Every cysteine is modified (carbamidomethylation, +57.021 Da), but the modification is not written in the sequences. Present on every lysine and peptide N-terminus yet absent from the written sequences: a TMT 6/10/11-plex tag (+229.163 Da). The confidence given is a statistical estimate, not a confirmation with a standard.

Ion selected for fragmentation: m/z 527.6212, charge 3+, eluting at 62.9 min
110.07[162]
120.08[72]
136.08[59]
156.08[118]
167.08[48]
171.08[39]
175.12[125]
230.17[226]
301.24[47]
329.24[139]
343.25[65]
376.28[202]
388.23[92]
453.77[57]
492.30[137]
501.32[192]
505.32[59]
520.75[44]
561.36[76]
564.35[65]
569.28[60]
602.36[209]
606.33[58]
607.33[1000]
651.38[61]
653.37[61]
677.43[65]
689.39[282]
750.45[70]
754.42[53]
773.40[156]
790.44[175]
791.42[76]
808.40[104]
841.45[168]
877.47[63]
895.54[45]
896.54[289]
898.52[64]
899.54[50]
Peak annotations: y1 +R 175.12, y3 +NV 388.23, y4 +L 501.32, y5 +T 602.36, y6 +S 689.39, y7 +T 790.44, y8 +S 877.47, b1 +V 329.24, b2 +Y 492.30, b3 +D 607.33, b5 +PS 791.42, b5-H2O 773.40, a1 301.24, Imm-Y 136.08, cleaved tag 230.17
Proposed peptides:
1. VYDPSTSTLNVR	0.99
Molecular formula: C66[13C]4H114N17[15N]O23 | Calculated mass: 1579.8409 Da | Error: +0.6 ppm | Intensity explained: 58% | Bond coverage: 10 of 11 | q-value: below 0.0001 | From protein: Collagen type XII alpha 1 chain (COL12A1, A0ABI7XGY5) | Protein positions: 1851-1862 | Organism: Felis catus | Neutral mass: 1579.842 Da | Residues whose order the peaks leave open: N10-V11

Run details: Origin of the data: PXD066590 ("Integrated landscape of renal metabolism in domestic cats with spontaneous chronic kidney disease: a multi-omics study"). The biological material was derived from Felis catus. Experimental condition: material: kidney medulla. The peptides result from digestion with trypsin. Instrument for these spectra: Orbitrap Fusion Lumos.